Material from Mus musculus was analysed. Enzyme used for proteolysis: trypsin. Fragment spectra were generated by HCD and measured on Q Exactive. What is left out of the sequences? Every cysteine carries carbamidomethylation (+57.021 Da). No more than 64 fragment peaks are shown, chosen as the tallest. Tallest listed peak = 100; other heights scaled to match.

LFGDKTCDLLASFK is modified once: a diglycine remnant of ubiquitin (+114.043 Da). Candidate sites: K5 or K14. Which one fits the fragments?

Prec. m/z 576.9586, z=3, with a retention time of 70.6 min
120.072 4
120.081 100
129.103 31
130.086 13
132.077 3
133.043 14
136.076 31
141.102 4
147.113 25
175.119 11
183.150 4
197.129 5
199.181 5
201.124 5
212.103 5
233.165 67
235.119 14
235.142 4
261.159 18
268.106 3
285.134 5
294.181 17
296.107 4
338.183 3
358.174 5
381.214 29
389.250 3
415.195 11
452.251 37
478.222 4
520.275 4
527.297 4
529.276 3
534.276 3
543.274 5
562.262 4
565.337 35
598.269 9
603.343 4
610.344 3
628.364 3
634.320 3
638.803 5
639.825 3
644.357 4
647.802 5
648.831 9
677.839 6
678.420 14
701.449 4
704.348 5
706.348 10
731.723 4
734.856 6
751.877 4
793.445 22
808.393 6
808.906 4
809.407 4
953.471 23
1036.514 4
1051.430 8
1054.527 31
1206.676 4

Localized to K5: LFGDK[GG]TCDLLASFK. The modification must be on K5, not on K14, to fit y(4) at 452.251, y(5) at 565.337 and y(9) at 1054.527.

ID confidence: confident
Peak assignments:
147.113  y(1)
294.181  y(2)
381.214  y(3)
452.251  y(4)
565.337  y(5)
678.420  y(6)
793.445  y(7)
953.471  y(8)
1054.527  y(9)
648.831  y(10)²⁺
706.348  y(11)²⁺
734.856  y(12)²⁺
808.393  y(13)²⁺
261.159  b(2)
129.103  y(1)-H2O
130.086  y(1)-NH3
1036.514  y(9)-H2O
639.825  y(10)-H2O²⁺
415.195  b(4)-H2O
233.165  a(2)
358.174  int DK[GG]
562.262  int FGDK[GG]
120.081  immonium F
133.043  immonium C(cam)